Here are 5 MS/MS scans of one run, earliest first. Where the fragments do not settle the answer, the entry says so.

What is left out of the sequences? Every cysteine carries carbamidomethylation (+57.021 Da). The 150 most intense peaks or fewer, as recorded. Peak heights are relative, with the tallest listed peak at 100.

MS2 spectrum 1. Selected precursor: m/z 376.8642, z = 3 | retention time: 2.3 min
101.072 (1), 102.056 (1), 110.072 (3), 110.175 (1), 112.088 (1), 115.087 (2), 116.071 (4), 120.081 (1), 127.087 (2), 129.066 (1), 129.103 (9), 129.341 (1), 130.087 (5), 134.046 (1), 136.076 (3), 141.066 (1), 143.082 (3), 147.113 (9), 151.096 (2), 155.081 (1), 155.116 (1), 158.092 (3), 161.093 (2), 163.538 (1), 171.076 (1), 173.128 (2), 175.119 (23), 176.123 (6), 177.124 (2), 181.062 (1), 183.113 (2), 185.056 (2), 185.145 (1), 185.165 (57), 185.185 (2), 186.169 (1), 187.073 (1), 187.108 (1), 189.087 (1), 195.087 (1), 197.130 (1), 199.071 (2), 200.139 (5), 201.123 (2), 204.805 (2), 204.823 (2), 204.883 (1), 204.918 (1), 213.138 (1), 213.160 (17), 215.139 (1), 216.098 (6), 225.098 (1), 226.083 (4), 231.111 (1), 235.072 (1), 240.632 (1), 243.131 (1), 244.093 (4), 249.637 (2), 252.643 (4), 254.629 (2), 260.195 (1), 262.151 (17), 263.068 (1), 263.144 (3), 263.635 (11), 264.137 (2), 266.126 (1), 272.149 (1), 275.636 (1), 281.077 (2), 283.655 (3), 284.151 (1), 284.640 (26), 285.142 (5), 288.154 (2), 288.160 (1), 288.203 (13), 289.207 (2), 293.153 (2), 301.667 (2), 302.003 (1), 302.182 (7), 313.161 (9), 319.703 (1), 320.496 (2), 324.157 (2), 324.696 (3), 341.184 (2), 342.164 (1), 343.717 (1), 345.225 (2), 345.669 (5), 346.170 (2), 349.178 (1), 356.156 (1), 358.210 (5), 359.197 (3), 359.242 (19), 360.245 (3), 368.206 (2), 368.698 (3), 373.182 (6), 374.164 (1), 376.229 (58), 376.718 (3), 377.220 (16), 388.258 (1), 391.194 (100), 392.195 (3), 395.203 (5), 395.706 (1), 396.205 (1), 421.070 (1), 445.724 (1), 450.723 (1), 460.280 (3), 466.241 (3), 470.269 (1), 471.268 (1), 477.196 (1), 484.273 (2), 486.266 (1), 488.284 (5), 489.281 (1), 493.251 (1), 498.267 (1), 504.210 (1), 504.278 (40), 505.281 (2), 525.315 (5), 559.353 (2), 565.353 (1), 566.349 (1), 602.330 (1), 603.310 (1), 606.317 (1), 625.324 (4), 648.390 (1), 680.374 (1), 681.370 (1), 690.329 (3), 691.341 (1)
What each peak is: none made
Candidate: no peptide assigned

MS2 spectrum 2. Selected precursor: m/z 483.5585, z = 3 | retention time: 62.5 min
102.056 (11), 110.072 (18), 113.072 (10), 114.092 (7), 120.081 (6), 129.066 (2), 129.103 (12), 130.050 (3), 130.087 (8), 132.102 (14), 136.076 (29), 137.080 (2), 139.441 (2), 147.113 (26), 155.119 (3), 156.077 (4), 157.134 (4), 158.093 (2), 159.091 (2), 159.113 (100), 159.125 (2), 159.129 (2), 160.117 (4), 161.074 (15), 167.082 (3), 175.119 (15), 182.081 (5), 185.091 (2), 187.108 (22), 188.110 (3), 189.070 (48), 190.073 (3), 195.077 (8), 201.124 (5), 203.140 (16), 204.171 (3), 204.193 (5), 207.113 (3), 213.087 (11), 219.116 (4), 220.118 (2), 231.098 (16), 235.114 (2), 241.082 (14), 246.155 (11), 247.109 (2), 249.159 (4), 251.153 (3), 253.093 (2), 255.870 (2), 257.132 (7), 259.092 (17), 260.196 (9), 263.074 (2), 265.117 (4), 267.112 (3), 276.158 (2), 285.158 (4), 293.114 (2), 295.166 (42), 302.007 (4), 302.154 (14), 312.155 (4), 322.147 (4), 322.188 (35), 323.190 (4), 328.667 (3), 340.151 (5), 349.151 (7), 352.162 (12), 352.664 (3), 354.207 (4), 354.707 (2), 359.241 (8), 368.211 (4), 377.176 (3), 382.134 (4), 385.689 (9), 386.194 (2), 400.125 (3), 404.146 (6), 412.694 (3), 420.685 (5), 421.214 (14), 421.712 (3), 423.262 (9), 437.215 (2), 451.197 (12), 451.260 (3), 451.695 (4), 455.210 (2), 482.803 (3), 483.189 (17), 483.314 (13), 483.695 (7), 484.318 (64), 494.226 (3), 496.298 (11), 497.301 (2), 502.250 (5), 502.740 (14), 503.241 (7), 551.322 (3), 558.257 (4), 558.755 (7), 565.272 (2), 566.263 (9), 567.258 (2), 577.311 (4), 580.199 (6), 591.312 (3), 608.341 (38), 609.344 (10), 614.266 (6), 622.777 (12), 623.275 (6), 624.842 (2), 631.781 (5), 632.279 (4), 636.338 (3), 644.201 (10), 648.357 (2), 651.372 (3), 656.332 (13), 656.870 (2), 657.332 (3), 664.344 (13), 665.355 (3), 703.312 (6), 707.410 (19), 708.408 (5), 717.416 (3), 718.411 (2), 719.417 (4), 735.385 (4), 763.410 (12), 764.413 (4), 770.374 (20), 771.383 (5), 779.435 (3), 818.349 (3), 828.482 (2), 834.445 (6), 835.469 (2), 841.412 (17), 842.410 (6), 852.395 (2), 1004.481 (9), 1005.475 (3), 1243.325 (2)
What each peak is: none made
Candidate: none found

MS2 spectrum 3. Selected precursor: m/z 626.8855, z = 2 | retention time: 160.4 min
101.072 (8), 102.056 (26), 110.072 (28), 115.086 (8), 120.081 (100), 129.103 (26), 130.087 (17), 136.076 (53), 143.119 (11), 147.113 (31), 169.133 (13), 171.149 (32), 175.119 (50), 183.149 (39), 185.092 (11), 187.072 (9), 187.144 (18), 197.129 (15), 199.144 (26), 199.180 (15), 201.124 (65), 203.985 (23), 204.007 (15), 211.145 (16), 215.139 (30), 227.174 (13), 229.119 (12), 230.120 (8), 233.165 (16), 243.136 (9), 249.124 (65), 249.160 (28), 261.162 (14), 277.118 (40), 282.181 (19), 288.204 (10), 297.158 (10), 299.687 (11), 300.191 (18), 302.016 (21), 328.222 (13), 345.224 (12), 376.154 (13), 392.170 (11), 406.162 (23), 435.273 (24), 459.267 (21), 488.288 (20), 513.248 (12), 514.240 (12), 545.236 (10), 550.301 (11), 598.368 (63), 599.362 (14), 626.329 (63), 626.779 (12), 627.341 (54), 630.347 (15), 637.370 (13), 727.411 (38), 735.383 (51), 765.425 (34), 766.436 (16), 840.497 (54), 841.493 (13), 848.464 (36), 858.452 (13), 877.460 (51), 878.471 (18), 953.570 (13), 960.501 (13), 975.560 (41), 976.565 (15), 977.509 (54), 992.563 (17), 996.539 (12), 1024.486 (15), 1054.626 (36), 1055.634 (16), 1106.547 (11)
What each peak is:
175.119: y1
598.368: y5
299.687: y5++
727.411: y6
840.497: y7
953.570: y8
1054.626: y9
199.144: b2
300.191: b3
282.181: b3-H2O
171.149: a2
328.222: internal TLL
102.056: imm(E)
841.493: y7 M+1
1055.634: y9 M+1
Candidate: VVTLLEPLNVR (prob. 95%)
Likely interfering peptide: FEELNADLFR, 2+, precursor 627.31. Ions: b2 277.118, b3 406.162, y3 435.273, y4 550.301, y6 735.383, y7 848.464, y8 977.509, y9 1106.547

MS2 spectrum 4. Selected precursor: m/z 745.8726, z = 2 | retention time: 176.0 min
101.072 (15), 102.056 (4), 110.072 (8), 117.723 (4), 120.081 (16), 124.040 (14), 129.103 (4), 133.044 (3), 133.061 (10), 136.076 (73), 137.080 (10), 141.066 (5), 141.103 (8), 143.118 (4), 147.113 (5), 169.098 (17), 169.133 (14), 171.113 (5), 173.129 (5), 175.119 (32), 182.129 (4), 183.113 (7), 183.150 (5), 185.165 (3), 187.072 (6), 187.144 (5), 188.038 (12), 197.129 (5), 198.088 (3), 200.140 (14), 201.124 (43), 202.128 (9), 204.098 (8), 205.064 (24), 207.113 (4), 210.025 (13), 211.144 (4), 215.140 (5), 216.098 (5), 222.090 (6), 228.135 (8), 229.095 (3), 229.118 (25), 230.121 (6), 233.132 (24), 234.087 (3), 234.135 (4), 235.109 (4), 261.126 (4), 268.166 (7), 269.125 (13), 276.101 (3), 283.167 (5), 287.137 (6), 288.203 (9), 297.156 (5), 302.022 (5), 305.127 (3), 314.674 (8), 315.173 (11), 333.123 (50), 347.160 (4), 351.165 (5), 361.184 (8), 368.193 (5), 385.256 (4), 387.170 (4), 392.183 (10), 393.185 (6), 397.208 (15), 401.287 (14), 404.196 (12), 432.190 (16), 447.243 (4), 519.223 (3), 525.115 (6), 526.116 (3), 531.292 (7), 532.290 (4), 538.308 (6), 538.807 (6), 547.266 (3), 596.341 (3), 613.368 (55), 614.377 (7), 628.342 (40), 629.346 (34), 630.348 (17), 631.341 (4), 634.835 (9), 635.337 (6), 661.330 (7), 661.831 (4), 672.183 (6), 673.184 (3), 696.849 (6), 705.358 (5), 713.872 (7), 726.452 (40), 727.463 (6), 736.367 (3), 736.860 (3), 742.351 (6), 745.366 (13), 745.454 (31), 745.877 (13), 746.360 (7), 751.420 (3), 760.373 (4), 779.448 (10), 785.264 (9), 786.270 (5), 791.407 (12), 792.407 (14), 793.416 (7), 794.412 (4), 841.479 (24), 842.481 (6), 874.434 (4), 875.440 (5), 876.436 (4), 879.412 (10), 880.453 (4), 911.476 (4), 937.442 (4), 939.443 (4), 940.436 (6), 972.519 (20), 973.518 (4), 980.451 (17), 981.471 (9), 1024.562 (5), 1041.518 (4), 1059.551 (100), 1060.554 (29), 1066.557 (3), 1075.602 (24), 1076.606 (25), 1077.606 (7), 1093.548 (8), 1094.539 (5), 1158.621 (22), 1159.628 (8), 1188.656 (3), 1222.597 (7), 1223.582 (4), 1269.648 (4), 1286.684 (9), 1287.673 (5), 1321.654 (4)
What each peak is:
175.119: y1
288.203: y2
401.287: y3
613.368: y5
726.452: y6
841.479: y7
972.519: y8
1059.551: y9
1158.621: y10
1286.684: y11
205.064: b2
333.123: b3
432.190: b4
519.223: b5
596.341: y5-NH3
1269.648: y11-NH3
634.835: y11-H2O++
141.066: b2-CH4SO
269.125: b3-CH4SO
368.193: b4-CH4SO
305.127: a3
404.196: a4
713.872: parent-CH4SO++
101.072: imm(Q)
614.377: y5 M+1
635.337: y11-H2O++ M+1
842.481: y7 M+1
973.518: y8 M+1
1060.554: y9 M+1
1159.628: y10 M+1
Candidate: GM(+15.99)QVSMDIPDILR (prob. 99%)

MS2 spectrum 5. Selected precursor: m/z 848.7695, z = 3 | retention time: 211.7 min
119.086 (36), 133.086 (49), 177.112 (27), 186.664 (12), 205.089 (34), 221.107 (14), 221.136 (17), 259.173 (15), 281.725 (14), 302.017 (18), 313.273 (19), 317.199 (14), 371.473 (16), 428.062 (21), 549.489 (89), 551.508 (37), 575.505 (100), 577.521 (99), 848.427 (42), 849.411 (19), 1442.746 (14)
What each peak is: none made
Candidate: none found

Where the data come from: This sample is of Homo sapiens origin. Left ventricular myocardial biopsies from patients with aortic valve stenosis, mitral valve regurgitation and healthy donor hearts were profiled by label-free proteomics to find disease- and sex-specific protein changes. Individual samples were measured on an Orbitrap Fusion, and a pooled reference peptide mix from all groups was measured on a Q Exactive HF-X. Experimental condition: run type: pooled QC; method: Q Exactive HF-X, label-free data-dependent acquisition, unfractionated. The peptides result from digestion with trypsin. Ions fragmented via HCD.